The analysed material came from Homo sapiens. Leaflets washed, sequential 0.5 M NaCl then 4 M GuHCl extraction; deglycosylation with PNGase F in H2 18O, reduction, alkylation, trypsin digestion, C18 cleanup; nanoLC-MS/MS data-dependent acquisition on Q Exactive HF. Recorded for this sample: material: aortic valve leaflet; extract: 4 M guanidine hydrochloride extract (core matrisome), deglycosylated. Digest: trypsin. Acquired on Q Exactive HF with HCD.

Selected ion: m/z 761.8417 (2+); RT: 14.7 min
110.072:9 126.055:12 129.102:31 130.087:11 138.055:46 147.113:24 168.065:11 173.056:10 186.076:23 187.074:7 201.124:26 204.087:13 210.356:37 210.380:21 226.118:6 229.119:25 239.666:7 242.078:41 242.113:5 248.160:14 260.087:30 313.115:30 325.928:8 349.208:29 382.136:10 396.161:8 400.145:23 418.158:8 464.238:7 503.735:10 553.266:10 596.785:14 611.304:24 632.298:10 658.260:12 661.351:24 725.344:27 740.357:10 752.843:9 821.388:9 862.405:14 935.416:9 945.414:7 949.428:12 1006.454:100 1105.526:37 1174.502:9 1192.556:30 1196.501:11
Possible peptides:
- DGSASVGSHNFDTTK (prob. 99%)
Mods: none; Calculated mass: 1521.6696 Da; Bonds covered: 13 of 14; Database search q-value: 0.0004; Source protein: Collagen alpha-1(VI) chain (COL6A1, P12109); Precursor neutral mass: 1521.669 Da; Termini: one end was not made by the enzyme; Order not shown by the fragments: D1-G2
Peak assignments:
110.072  immonium H
129.102  y1-18
130.087  y1-17
147.113  y1
173.056  b2
242.078  b3-18
248.160  y2
260.087  b3
313.115  b4-18
349.208  y3
396.161  int(GSHN)
400.145  b5-18
418.158  b5
464.238  y4
503.735  y9^2
553.266  y10^2
596.785  y11^2
611.304  y5
632.298  y12^2
725.344  y6
752.843  prec-18^2
862.405  y7
949.428  y8
1006.454  y9
1105.526  y10
1192.556  y11